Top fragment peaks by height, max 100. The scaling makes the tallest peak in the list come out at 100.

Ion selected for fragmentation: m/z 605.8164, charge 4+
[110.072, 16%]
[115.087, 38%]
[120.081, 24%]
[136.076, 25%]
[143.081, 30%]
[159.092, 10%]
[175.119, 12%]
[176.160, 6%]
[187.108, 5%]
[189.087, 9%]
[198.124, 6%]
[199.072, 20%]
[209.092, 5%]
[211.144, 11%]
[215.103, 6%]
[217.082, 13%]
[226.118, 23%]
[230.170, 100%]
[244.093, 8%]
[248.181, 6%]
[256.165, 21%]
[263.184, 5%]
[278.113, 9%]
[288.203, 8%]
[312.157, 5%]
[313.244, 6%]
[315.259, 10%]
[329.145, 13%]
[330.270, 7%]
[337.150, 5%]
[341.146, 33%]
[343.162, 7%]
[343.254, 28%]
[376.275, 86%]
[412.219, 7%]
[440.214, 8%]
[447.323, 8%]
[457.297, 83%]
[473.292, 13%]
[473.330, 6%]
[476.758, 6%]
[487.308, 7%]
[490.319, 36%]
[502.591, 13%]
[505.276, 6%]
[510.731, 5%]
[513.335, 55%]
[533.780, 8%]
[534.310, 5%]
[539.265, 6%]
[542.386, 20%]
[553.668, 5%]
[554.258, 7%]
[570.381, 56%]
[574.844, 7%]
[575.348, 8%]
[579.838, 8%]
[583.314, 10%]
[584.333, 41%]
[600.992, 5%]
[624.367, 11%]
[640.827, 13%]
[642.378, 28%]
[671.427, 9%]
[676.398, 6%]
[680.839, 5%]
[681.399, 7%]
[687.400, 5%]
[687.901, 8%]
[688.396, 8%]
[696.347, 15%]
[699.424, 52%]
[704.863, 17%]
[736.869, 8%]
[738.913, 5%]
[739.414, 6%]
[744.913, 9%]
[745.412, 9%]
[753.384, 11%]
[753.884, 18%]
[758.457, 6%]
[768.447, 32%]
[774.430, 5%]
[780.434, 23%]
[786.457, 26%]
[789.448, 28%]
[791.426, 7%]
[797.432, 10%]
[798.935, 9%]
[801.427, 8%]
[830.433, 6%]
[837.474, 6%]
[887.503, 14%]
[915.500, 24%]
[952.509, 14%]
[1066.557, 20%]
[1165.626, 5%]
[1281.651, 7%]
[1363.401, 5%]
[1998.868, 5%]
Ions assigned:
376.275 y1 +K[TMT6plex]
513.335 y2 +H
642.378 y3 +E
789.448 y4 +F
952.509 y5 +Y
476.758 y5²⁺
1066.557 y6 +N
533.780 y6²⁺
1165.626 y7 +V
583.314 y7²⁺
640.827 y8²⁺ +D
704.863 y9²⁺ +Q
753.384 y10²⁺ +P
502.591 y10³⁺
343.254 b1 +[TMT6plex]-I
457.297 b2 +N
570.381 b3 +L
699.424 b4 +E
786.457 b5 +S
915.500 b6 +E
624.367 y3-H2O
696.347 y9-NH3²⁺
768.447 b5-H2O
315.259 a1
542.386 a3
671.427 a4
758.457 a5
887.503 a6
187.108 int(DV-CO)
189.087 int(ES-CO)
198.124 int(PQ-CO)
199.072 int(ES-H2O)
215.103 int(DV)
217.082 int(ES)
226.118 int(PQ)
244.093 int(QD)
278.113 int(NY)
329.145 int(DVN)
341.146 int(PQD)
343.162 int(QDV)
440.214 int(PQDV)
554.258 int(PQDVN)
110.072 H immonium
120.081 F immonium
136.076 Y immonium
230.170 intact tag
753.884 y10²⁺+i
Proposed peptides:
#1 [TMT6plex]-INLESEPQDVNYFEHK[TMT6plex] [99%]
PTMs: a TMT 6/10/11-plex tag on the N-terminus and a TMT 6/10/11-plex tag on K16; Molecular formula: C103[13C]8H168N24[15N]2O34; Mass error: -2.5 ppm; Bonds covered: 15 of 15; Observed mass: 2419.236 Da

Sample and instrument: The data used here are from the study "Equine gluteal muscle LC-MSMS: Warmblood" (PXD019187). The sample was obtained from Equus caballus. Recorded for this sample: strain: Warmblood; material: gluteus medius muscle; mixed groups: myofibrillar myopathy and control horses in one TMT10 set; extract: RIPA buffer protein extract, tryptic peptides. Proteins were digested with trypsin. The mass spectrometer used for acquisition was Q Exactive HF.